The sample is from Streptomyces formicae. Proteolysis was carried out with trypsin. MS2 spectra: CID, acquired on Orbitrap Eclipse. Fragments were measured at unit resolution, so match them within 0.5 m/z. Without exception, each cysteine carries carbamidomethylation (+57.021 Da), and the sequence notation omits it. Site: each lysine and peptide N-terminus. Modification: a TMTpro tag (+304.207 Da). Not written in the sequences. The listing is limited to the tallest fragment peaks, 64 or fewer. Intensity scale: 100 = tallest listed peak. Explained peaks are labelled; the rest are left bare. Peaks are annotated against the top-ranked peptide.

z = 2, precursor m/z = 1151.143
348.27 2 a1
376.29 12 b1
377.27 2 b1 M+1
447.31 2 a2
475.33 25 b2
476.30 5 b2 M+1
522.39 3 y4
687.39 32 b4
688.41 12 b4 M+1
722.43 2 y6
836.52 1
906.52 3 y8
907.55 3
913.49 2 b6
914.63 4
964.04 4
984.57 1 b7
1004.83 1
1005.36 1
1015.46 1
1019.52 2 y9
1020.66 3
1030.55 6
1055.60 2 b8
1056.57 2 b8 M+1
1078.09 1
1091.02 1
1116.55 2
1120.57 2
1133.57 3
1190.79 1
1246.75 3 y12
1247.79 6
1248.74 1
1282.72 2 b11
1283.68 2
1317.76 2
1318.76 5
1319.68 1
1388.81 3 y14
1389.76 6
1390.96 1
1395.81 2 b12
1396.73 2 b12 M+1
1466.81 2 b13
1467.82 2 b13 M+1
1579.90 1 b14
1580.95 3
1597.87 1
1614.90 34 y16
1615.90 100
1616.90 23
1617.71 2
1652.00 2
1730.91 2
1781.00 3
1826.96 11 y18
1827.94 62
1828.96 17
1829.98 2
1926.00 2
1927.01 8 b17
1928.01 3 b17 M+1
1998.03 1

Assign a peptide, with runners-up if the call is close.
1. AVPDPEAAGGLLALAEFVTR: 0.99

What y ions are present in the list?
y4, y6, y8, y9, y12, y14, y16 and y18.

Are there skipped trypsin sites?
There are none.

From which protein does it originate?
Octaprenyl-diphosphate synthase (KY5_5380, A0A291QFR2), residues 340 to 359.